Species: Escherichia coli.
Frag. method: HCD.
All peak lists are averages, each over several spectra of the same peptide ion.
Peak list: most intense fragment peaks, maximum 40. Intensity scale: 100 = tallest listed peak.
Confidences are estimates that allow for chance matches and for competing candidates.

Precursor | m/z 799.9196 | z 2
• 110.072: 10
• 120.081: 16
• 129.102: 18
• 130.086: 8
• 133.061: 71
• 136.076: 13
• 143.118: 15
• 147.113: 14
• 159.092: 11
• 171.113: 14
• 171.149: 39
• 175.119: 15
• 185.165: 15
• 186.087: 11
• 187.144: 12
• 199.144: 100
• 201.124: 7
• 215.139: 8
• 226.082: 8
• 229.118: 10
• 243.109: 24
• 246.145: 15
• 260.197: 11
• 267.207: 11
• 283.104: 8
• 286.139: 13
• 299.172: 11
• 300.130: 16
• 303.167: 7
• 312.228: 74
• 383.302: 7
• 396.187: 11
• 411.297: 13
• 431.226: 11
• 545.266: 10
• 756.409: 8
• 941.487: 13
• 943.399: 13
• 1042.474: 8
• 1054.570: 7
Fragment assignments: {"y1 +N": 133.061, "y2 +L": 246.145, "y3 +G": 303.167, "y4 +Q": 431.226, "y5 +N": 545.266, "b2 +VV": 199.144, "b3 +I": 312.228, "b4 +V": 411.297, "b8": 756.409, "b10 +QG": 941.487, "b11 +L": 1054.570, "y2-NH3": 229.118, "y3-NH3": 286.139, "a2": 171.149, "a4": 383.302, "internal GL-CO": 143.118, "internal GL": 171.113, "internal QG": 186.087, "internal NQ": 243.109, "internal QGL": 299.172, "internal NQG": 300.130}
Assignment: VVIVGC(cam)GAQGLNQGLN
Reliability: 0.99
Could also be: none close
Mods: carbamidomethylation on C6
Backbone bonds with an ion: 10 of 15
Order taken from the database: G5-A8, Q9-G10